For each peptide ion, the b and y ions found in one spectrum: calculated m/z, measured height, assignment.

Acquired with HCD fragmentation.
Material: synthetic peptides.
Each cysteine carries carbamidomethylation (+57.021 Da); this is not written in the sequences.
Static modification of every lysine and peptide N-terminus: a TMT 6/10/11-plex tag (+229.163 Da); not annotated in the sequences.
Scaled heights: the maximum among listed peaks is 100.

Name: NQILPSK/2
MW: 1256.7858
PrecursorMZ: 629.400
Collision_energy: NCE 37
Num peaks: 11
344.213 23 b1
376.276 25 y1
463.308 7 y2
472.272 52 b2
560.361 100 y3
585.356 57 b3
673.445 37 y4
698.440 53 b4
786.529 8 y5
882.525 3 b6
914.587 5 y6

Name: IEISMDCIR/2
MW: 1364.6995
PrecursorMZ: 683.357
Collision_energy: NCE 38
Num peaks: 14
175.119 71 y1
288.203 11 y2
343.254 41 b1
448.234 100 y3
472.297 55 b2
563.261 8 y4
585.381 21 b3
672.413 35 b4
781.333 19 y6
803.453 15 b5
894.417 35 y7
918.480 83 b6
1023.460 52 y8
1078.511 24 b7

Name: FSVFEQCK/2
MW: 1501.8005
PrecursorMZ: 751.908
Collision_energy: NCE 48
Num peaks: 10
376.276 25 y1
377.239 76 b1
464.271 100 b2
536.306 15 y2
563.339 32 b3
664.365 5 y3
710.407 12 b4
793.408 3 y4
839.450 6 b5
940.476 3 y5

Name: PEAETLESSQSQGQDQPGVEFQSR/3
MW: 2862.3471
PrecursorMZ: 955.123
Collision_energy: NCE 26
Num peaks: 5
537.278 20 y4
666.321 40 y5
870.477 20 b6
919.463 100 y8
999.520 40 b7

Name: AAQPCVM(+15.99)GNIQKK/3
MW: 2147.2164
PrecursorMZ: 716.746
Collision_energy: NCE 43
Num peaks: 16
301.207 47 b1
367.270 2 y2^2+
372.244 69 b2
376.276 25 y1
431.300 5 y3^2+
487.842 6 y4^2+
500.303 100 b3
544.863 3 y5^2+
573.374 9 y6^2+
597.356 2 b4
733.534 8 y2
757.386 12 b5
856.455 6 b6
861.592 7 y3
974.676 2 y4
1145.741 4 y6

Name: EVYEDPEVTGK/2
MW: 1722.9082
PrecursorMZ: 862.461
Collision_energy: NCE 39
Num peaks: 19
359.213 66 b1
376.276 16 y1
433.297 28 y2
458.281 43 b2
534.345 33 y3
621.345 19 b3
633.413 19 y4
750.387 19 b4
762.456 4 y5
859.509 100 y6
865.414 93 b5
962.467 1 b6
974.536 9 y7
1091.509 11 b7
1103.578 5 y8
1190.578 4 b8
1266.641 7 y9
1291.625 2 b9
1365.710 4 y10

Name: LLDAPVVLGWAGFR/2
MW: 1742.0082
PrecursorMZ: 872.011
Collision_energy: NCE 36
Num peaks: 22
175.119 20 y1
322.187 2 y2
343.254 58 b1
379.209 4 y3
450.246 5 y4
456.338 22 b2
571.365 100 b3
636.325 2 y5
642.402 28 b4
693.347 8 y6
739.455 3 b5
806.431 6 y7
838.524 14 b6
905.499 4 y8
937.592 13 b7
1004.568 2 y9
1050.676 5 b8
1101.620 29 y10
1107.698 8 b9
1172.657 47 y11
1287.684 12 y12
1400.769 15 y13

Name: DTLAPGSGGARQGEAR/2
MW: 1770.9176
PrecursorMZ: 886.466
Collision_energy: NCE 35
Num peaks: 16
175.119 15 y1
246.156 31 y2
345.197 20 b1
432.220 5 y4
446.245 11 b2
559.329 19 b3
571.787 14 y12^2+
607.305 6 y13^2+
630.366 33 b4
663.847 4 y14^2+
714.371 100 y15^2+
763.892 10 b14^2+
799.410 6 b15^2+
1142.566 14 y12
1326.687 4 y14
1526.776 8 b14

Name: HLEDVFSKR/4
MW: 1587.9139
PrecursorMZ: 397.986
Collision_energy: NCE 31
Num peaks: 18
175.119 9 y1
184.118 14 b1^2+
240.660 4 b2^2+
266.692 2 y2^2+
305.182 10 b3^2+
310.208 6 y3^2+
362.695 22 b4^2+
367.229 100 b1
383.742 32 y4^2+
412.229 2 b5^2+
433.276 50 y5^2+
480.313 14 b2
490.790 78 y6^2+
555.311 66 y7^2+
609.356 4 b3
611.853 12 y8^2+
724.383 11 b4
823.451 5 b5